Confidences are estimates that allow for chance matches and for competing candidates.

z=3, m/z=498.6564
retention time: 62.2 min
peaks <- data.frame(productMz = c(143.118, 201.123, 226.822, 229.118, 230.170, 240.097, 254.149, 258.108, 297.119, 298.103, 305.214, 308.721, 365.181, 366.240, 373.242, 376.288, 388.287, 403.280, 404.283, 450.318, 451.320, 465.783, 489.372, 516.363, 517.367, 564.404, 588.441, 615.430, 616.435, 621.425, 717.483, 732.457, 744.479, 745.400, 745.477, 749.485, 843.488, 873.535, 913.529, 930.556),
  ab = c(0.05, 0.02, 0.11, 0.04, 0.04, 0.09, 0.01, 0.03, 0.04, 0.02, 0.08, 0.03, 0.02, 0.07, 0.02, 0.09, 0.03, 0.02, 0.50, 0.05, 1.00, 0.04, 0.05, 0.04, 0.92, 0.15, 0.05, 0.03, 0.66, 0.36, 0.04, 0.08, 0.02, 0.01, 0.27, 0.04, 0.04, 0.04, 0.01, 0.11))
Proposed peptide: [+304.2071]-VIVEQGIK[+304.2071] (99%)
Molecular formula: C56[13C]14H122N12[15N]4O18; Calculated monoisotopic mass: 1492.9474 Da; Precursor error: -0.0 ppm; Cleavages seen: 7 of 7; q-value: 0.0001; Stretches of unproven order: none
Peak labels:
m/z 201.123: internal VE-CO
m/z 229.118: internal VE
m/z 240.097: internal EQ-H2O
m/z 258.108: internal EQ
m/z 305.214: cleaved tag
m/z 376.288: a1
m/z 404.283: b1
m/z 451.320: y1
m/z 489.372: a2
m/z 517.367: b2
m/z 564.404: y2
m/z 588.441: a3
m/z 616.435: b3
m/z 621.425: y3
m/z 717.483: a4
m/z 732.457: y4-NH3
m/z 745.477: b4
m/z 749.485: y4
m/z 873.535: b5
m/z 913.529: b6-NH3
m/z 930.556: b6

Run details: The proteins underwent trypsin digestion. MS/MS acquired on Orbitrap Fusion Lumos.